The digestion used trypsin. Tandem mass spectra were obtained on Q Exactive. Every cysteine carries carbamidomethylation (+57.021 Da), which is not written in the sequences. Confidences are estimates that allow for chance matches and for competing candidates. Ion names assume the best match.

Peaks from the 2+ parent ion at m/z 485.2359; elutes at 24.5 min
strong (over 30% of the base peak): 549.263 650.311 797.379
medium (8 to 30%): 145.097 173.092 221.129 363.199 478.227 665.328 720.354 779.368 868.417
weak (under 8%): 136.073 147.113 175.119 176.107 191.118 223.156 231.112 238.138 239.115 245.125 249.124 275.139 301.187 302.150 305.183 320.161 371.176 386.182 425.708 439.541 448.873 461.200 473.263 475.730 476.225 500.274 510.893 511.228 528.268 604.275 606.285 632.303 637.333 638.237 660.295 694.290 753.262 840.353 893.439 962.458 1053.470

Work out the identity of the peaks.
175.119,y1
363.199,y3
478.227,y4
549.263,y5
650.311,y6
797.379,y7
868.417,y8
173.092,b2
320.161,b3
245.125,y2-NH3
461.200,y4-NH3
632.303,y6-H2O
779.368,y7-H2O
425.708,y8-H2O++
302.150,b3-H2O
145.097,a2
476.225,prec-H2O++
221.129,FT-CO internal
231.112,FT-H2O internal
249.124,FT internal

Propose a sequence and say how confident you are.
  TAFTADTSR [99%]
Apparently also in the isolation window: RHYAHIDCPGHADYVK (4+, m/z 485.48): y1 147.113, b4 528.268, b5 665.328, b7 893.439, b8 1053.470